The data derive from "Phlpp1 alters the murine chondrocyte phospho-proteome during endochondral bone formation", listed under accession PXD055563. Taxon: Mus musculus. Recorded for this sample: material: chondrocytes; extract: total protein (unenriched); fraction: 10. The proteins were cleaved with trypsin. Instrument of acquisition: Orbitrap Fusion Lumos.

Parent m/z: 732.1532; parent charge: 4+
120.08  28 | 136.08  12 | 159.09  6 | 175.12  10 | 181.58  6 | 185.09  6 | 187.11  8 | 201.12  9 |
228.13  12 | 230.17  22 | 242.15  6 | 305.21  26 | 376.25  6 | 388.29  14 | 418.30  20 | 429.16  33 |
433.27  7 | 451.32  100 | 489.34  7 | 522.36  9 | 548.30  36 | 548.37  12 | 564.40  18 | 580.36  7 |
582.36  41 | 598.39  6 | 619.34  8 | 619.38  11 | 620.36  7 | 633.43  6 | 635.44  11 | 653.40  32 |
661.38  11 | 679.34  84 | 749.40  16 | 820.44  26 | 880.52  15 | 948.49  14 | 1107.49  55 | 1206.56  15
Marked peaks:
451.32: y1
679.34: b3
1107.49: b7
582.36: y2
548.30: b2
429.16: internal PSED
653.40: y3
305.21: cleaved tag
1206.56: b8
880.52: y5
228.13: internal QV
201.12: internal SL
187.11: internal VS
433.27: b1
242.15: internal LQ
185.09: internal PS
Proposed peptide: [TMTpro]-QDMPSEDVVSLQVSLINLAMK[TMTpro]
Confidence: probable
Not ruled out: none close
Modifications: a TMTpro tag on the N-terminus and a TMTpro tag on K21; Error: -0.4 ppm; Bond coverage: 9 of 20; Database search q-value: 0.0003; Neutral mass: 2924.584 Da; Order not fixed by the main ion series: P4-D7, V9-I16, N17-L18